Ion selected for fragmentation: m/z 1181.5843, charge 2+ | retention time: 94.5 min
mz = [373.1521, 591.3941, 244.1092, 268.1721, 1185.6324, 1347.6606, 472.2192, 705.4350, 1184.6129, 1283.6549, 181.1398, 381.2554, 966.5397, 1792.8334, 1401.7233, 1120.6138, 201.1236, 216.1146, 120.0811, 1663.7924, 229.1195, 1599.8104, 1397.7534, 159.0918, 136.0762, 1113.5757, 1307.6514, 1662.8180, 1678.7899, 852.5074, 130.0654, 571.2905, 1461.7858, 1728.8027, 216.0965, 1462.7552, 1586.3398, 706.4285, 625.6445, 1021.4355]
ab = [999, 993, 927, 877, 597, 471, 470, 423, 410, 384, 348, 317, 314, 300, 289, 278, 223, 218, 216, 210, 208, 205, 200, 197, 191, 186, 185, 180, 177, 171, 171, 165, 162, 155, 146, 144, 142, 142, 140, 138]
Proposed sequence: GWEVVESDLYAM[+15.9949]NFNPIISR[+6.0201]
How sure: high, 99%
PTMs: oxidation on M12 and a heavy SILAC label on R20; Molecular formula: C100[13C]6H158N26O33S; Mass error: +5.7 ppm; Backbone bonds with an ion: 15 of 19; Protein match: NAD(P)H dehydrogenase [quinone] 1 (NQO1, P15559); Taxon: Homo sapiens; Observed mass: 2361.154 Da; Residues whose order the peaks leave open: G1-W2, S7-L9, P16-I17
Fragment assignments: b3 373.15; y5 591.39; b2 244.11; y2 268.17; y11 1347.66; b4 472.22; y6 705.44; y10 1184.61; y1 181.14; y3 381.26; y8 966.54; y10-CH4SO 1120.61; internal IS 201.12; a2 216.11; Imm-F 120.08; internal EV 229.12; Imm-W 159.09; Imm-Y 136.08; y9 1113.58; y14 1662.82; y7 852.51; b5 571.29

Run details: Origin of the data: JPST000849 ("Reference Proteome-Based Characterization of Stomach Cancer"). The sample analysed here came from Homo sapiens. The sample: strain: SNU-16; material: cells; health: stomach cancer; fraction: fraction 6. Protein digestion was performed with trypsin. Acquired on Q Exactive with HCD.